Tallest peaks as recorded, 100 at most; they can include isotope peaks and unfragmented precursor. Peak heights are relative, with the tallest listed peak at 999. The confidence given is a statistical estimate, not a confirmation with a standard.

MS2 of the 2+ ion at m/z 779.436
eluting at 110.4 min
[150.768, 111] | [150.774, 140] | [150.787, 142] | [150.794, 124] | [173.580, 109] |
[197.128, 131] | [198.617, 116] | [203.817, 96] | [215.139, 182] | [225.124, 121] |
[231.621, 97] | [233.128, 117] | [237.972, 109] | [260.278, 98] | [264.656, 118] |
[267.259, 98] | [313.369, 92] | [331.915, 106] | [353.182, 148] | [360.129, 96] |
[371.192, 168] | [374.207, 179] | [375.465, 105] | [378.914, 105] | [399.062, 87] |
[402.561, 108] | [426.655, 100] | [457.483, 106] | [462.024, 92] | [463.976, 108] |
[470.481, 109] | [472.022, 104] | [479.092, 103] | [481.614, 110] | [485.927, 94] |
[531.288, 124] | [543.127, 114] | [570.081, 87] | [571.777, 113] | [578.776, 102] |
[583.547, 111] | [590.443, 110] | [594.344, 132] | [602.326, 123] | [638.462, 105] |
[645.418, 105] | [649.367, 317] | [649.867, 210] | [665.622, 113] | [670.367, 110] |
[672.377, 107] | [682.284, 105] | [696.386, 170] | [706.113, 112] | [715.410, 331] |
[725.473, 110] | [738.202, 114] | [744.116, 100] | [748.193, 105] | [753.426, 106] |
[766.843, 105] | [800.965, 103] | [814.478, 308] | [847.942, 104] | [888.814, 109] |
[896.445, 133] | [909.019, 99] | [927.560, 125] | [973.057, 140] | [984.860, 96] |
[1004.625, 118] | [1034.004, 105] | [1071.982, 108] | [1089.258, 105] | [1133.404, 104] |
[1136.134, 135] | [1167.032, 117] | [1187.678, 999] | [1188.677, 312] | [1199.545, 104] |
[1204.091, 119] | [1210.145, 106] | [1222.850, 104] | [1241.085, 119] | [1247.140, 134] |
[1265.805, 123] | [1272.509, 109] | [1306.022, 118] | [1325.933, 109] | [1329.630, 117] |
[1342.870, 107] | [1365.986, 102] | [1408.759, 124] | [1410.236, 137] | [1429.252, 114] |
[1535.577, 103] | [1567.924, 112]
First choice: ELQPYIVLAEGLGR [good, 90%]
Molecular formula: C71H116N18O21; Monoisotopic mass: 1556.8562 Da; Backbone bonds with an ion: 6 of 13; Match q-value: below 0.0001; Protein: D-3-phosphoglycerate dehydrogenase (CHLRE_07g344600v5, A0A2K3DKT2); Protein positions: 362-375; Taxon: Chlamydomonas reinhardtii
Fragment matches: 531.288 y5, 602.326 y6, 715.410 y7, 814.478 y8, 927.560 y9, 1187.678 y11, 594.344 y11^2, 371.192 b3, 649.367 y12-H2O^2, 225.124 b2-H2O, 353.182 b3-H2O, 215.139 a2, 374.207 int(PYI), 649.867 y12-H2O^2+i, 1188.677 y11+i

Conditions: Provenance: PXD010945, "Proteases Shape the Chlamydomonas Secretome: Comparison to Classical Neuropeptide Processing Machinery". The sample is from Chlamydomonas reinhardtii. Recorded for this sample: material: soluble secretome of mating gametes; extract: SDS-PAGE gel slice, tryptic digest. Digestion of the proteins employed trypsin. The instrument used was Orbitrap Fusion.